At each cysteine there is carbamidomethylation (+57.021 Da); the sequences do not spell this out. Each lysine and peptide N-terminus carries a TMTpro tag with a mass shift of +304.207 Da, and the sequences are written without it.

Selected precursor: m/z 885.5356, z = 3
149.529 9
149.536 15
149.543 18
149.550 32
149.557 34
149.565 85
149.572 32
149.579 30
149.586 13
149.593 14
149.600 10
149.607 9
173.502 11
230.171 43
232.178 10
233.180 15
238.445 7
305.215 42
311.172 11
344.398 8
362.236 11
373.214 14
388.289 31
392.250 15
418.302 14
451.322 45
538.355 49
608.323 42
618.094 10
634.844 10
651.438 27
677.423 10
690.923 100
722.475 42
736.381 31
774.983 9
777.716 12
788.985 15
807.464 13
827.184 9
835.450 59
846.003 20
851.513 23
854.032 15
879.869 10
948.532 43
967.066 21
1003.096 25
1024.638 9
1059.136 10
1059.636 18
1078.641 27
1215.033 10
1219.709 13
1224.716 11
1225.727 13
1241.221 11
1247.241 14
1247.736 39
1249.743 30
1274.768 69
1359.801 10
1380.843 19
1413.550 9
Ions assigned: 451.322 = y1 +K, 538.355 = y2 +S, 651.438 = y3 +L, 722.475 = y4 +A, 851.513 = y5 +E, 1078.641 = y7 +NL, 1274.768 = y9 +PV, 854.032 = y10++ +K, 392.250 = b1 +S, 608.323 = b3 +TD, 736.381 = b4 +Q, 835.450 = b5 +V, 948.532 = b6 +I, 1380.843 = b7 +K, 690.923 = b7++, 788.985 = b9++ +PV, 846.003 = b10++ +N, 967.066 = b12++ +LE, 1059.136 = b14++ +AL, 879.869 = parent-NH3+++, 311.172 = int PVN, 305.215 = cleaved tag, 1059.636 = b14++ M+1
ID: STDQVIKPVNLEALSK
Reliability: 0.99
Monoisotopic mass: 2653.5836 Da
From protein: Protein-tyrosine sulfotransferase 2 (Tpst2, O88856)
Location: 284-299
Organism: Mus musculus
Measured neutral mass: 2653.585 Da
Order not fixed by the main ion series: T2-D3, P8-V9

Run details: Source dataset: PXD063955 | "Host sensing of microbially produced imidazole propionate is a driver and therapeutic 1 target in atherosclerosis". Origin (species): Mus musculus. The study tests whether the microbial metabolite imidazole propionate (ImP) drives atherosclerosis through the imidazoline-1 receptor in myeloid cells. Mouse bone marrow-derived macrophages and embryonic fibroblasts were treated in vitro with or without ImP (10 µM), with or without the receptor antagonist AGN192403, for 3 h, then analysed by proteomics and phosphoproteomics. Proteins were digested with trypsin. The measurements used Orbitrap Fusion as the mass spectrometer and HCD for fragmentation.